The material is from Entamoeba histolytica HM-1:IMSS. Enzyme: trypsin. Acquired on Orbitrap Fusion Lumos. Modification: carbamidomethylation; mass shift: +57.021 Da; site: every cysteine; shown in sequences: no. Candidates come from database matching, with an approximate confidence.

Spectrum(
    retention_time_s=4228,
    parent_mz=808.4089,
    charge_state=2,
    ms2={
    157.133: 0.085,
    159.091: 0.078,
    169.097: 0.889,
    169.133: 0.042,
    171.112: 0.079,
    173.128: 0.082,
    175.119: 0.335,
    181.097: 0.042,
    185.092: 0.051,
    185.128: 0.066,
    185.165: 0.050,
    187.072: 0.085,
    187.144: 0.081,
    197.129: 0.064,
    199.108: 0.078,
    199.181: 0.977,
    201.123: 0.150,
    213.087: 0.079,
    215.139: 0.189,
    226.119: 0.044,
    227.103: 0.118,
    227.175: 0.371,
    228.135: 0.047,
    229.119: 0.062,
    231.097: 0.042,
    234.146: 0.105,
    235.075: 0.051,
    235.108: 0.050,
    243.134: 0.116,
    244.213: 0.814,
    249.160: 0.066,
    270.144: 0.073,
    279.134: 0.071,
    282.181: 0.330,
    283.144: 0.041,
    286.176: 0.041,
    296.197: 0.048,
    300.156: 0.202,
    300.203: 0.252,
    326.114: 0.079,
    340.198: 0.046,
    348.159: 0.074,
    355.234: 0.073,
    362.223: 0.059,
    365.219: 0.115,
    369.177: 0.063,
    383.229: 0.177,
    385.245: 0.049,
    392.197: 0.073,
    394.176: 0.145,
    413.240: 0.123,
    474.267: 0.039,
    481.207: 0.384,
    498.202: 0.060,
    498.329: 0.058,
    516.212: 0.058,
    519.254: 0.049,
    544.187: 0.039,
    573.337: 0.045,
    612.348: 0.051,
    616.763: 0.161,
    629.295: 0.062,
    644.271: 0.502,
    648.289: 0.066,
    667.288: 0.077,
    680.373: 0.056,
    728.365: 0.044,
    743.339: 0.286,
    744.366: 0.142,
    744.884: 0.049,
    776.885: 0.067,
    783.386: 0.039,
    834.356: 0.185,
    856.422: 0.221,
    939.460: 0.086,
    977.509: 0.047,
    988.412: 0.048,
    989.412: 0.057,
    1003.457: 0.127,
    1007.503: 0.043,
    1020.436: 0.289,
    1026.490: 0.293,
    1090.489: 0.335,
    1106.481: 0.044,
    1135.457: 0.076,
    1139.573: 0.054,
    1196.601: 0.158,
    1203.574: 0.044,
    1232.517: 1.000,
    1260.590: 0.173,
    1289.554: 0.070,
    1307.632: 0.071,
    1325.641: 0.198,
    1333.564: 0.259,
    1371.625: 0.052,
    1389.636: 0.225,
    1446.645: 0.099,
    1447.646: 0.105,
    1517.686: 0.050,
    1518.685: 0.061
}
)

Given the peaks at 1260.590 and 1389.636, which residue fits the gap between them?
A residue mass of 129.043, that of glutamate (E), matches the observed gap of 129.046.

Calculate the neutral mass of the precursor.
The neutral mass is 1614.803 Da, from (m/z − 1.00728) × 2.

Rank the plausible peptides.
LIEGLSM[+15.9949]LVYSCSK (99%)

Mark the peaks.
{"a2": 199.18, "b2": 227.18, "y2": 234.15, "internal IEG": 300.16, "internal LSM[+15.9949]": 348.16, "a4": 385.25, "y3": 394.18, "b4": 413.24, "y4": 481.21, "y5": 644.27, "y6": 743.34, "y7": 856.42, "y8-CH4SO": 939.46, "y8": 1003.46, "y9-CH4SO": 1026.49, "y9": 1090.49, "y10-CH4SO": 1139.57, "y11-CH4SO": 1196.60, "y10": 1203.57, "y11": 1260.59, "y12-CH4SO": 1325.64, "y12-H2O": 1371.63, "y12": 1389.64}

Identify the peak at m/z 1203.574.
The annotation at m/z 1203.574 is y10, which stands for the last 10 residues (LSMLVYSCSK), charge 1+.